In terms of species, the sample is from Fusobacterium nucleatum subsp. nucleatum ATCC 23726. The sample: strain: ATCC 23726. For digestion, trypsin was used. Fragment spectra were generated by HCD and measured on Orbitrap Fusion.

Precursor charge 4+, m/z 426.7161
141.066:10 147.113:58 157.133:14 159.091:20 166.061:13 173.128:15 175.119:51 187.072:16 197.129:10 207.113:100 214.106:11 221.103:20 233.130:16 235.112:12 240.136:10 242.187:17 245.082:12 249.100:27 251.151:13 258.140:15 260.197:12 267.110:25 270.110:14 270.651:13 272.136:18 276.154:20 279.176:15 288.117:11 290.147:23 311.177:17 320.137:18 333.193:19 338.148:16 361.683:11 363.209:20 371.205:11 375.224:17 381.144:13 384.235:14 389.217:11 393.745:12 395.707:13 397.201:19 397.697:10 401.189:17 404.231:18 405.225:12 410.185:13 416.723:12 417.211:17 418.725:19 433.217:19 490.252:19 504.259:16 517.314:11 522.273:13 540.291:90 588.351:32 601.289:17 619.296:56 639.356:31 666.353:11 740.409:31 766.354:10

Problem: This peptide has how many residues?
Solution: 14 residues in total.

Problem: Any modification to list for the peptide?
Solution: Yes, record oxidation on M3.

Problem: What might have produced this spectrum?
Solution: LKM[Oxidation]PYEGETVIHDR (confidence 99%)

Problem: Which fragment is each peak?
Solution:
175.12 → y1
290.15 → y2
214.11 → y3(2+)
540.29 → y4
270.65 → y4(2+)
639.36 → y5
740.41 → y6
242.19 → b2
389.22 → b3
272.14 → y2-18
410.19 → y3-17
522.27 → y4-18
311.18 → y5-18(2+)
601.29 → y10-17(2+)
371.21 → b3-18

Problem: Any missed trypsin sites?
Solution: Uncut after K2; total 1.

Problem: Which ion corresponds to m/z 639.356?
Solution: That peak, m/z 639.356, is y5: the last 5 residues (VIHDR), charge 1+.

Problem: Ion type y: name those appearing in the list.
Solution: y1, y2, y3, y4, y5 and y6.